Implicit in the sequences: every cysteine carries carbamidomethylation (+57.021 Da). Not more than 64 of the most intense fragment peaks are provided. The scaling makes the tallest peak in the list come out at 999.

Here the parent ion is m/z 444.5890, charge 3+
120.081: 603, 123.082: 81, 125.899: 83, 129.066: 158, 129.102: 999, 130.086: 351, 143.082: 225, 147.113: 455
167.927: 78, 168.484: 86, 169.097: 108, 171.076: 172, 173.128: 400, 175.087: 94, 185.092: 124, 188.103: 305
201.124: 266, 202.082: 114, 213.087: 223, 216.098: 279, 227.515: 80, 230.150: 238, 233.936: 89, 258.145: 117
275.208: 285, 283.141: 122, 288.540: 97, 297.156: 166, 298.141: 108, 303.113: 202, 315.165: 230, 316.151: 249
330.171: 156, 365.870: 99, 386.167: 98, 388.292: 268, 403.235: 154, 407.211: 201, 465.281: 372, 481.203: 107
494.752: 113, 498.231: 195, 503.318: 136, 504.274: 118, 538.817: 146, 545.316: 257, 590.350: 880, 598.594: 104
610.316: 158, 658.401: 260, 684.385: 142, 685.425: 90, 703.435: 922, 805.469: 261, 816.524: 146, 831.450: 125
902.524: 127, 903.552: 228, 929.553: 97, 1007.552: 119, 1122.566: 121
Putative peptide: NTVNSILSDLKK 99%
PTMs: none
Elemental formula: C57H102N16O20
Theoretical neutral mass: 1330.7456 Da
Precursor error: -0.3 ppm
Share of listed intensity explained: 47%
Bond coverage: 10 of 11
Protein's organism: Trichoplusia ni
Marked peaks:
120.081: 603 [n/a], 123.082: 81 [n/a], 125.899: 83 [n/a], 129.066: 158 [n/a], 129.102: 999 [y1-H2O], 130.086: 351 [y1-NH3], 143.082: 225 [n/a], 147.113: 455 [y1]
167.927: 78 [n/a], 168.484: 86 [n/a], 169.097: 108 [n/a], 171.076: 172 [n/a], 173.128: 400 [n/a], 175.087: 94 [n/a], 185.092: 124 [n/a], 188.103: 305 [a2]
201.124: 266 [n/a], 202.082: 114 [n/a], 213.087: 223 [n/a], 216.098: 279 [b2], 227.515: 80 [n/a], 230.150: 238 [n/a], 233.936: 89 [n/a], 258.145: 117 [n/a]
275.208: 285 [y2], 283.141: 122 [n/a], 288.540: 97 [n/a], 297.156: 166 [b3-H2O], 298.141: 108 [b3-NH3], 303.113: 202 [n/a], 315.165: 230 [b3], 316.151: 249 [int LSD]
330.171: 156 [n/a], 365.870: 99 [n/a], 386.167: 98 [n/a], 388.292: 268 [y3], 403.235: 154 [n/a], 407.211: 201 [n/a], 465.281: 372 [n/a], 481.203: 107 [n/a]
494.752: 113 [n/a], 498.231: 195 [b5-H2O], 503.318: 136 [y4], 504.274: 118 [n/a], 538.817: 146 [n/a], 545.316: 257 [n/a], 590.350: 880 [y5], 598.594: 104 [n/a]
610.316: 158 [n/a], 658.401: 260 [n/a], 684.385: 142 [n/a], 685.425: 90 [y6-H2O], 703.435: 922 [y6], 805.469: 261 [n/a], 816.524: 146 [y7], 831.450: 125 [n/a]
902.524: 127 [n/a], 903.552: 228 [y8], 929.553: 97 [n/a], 1007.552: 119 [n/a], 1122.566: 121 [n/a]

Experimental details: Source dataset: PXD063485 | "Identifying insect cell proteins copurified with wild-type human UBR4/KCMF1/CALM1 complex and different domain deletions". The analysed material came from Trichoplusia ni. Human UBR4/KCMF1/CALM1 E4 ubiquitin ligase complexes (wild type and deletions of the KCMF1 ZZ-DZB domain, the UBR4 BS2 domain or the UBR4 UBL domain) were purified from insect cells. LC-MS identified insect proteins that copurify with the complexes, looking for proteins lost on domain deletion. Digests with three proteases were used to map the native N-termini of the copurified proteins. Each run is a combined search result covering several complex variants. Conditions of this sample: strain: High Five cells; material: purified recombinant human UBR4/KCMF1/CALM1 complex with copurified insect proteins; extract: HisTrap affinity and size-exclusion purification. Peptides were generated by digestion with trypsin. MS2 spectra: HCD, acquired on Orbitrap Exploris 480.